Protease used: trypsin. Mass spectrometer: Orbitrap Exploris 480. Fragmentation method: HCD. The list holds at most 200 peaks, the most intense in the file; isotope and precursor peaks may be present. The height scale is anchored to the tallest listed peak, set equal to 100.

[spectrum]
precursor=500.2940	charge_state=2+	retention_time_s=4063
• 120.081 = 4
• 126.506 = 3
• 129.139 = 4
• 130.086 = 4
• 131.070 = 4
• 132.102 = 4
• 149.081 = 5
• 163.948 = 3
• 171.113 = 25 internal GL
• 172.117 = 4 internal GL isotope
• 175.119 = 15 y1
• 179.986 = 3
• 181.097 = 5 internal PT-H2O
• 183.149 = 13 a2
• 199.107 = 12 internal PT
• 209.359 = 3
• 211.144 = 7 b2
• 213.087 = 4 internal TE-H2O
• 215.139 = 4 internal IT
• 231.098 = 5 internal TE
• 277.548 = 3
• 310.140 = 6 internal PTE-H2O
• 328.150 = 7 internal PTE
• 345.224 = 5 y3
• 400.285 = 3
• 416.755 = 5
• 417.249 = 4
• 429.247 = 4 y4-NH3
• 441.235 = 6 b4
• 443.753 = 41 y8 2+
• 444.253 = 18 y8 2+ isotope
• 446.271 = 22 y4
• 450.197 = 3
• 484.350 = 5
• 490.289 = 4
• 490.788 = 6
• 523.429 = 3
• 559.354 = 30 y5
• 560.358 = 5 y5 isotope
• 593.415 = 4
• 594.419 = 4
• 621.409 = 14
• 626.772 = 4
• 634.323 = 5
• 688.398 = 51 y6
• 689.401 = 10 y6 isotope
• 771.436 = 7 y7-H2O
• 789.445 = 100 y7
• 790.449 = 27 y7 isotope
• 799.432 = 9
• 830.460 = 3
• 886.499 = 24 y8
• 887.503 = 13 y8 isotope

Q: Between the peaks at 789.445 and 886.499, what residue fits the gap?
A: The residue matching the gap of 97.054 is proline (P), residue mass 97.053.

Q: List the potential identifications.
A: LPTEITGLR
ID confidence: 0.99

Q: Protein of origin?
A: Uncharacterized protein (AXG93_3818s1270, A0A176VGT0), residues 1019 to 1027.

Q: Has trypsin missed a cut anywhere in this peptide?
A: No.

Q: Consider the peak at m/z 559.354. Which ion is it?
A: m/z 559.354 is y5: the last 5 residues (ITGLR), charge 1+.